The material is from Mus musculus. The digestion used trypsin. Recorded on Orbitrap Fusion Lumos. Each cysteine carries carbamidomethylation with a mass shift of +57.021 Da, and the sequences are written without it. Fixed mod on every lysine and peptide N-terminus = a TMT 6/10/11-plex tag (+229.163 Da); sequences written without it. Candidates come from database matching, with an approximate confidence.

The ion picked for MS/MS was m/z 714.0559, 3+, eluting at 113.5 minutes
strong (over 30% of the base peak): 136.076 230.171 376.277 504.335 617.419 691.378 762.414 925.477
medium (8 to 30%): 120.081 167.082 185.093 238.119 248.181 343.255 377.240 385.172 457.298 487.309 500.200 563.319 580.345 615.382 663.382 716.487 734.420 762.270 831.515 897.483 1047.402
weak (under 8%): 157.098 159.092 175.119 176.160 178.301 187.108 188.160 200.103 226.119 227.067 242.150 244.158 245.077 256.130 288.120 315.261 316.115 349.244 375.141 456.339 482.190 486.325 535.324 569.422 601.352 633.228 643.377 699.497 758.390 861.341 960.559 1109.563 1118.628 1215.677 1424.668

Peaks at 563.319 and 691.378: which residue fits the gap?
For a gap of 128.059, the match is glutamine (Q), with residue mass 128.059.

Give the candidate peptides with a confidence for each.
FWQAYPSAEDVLQK
Confidence in the match: 0.99

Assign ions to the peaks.
762.41 -> b4, 691.38 -> b3, 230.17 -> cleaved tag, 136.08 -> Imm-Y, 504.34 -> y2, 376.28 -> y1, 925.48 -> b5, 617.42 -> y3, 377.24 -> b1, 500.20 -> int. PSAED, 897.48 -> a5, 563.32 -> b2, 487.31 -> y2-NH3, 167.08 -> int. PS-H2O, 663.38 -> a3, 385.17 -> int. PSAE, 831.52 -> y5, 238.12 -> int. PSA-H2O, 716.49 -> y4, 734.42 -> a4, 120.08 -> Imm-F, 185.09 -> int. PS, 245.08 -> int. ED, 157.10 -> int. PS-CO, 256.13 -> int. PSA, 349.24 -> a1, 1215.68 -> y9, 535.32 -> a2, 288.12 -> int. SAE, 1424.67 -> b10, 159.09 -> Imm-W, 486.33 -> y2-H2O, 960.56 -> y6, 242.15 -> int. LQ, 1118.63 -> y8, 200.10 -> int. QA, 1109.56 -> b7, 316.12 -> int. AED, 227.07 -> int. ED-H2O, 244.16 -> y2-NH3^2

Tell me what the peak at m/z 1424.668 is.
mz=1424.668; ion=b10; description=the first 10 residues (FWQAYPSAED), charge 1+

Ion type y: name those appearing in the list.
y1, y2, y3, y4, y5, y6, y8 and y9.

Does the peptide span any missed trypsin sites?
None were missed.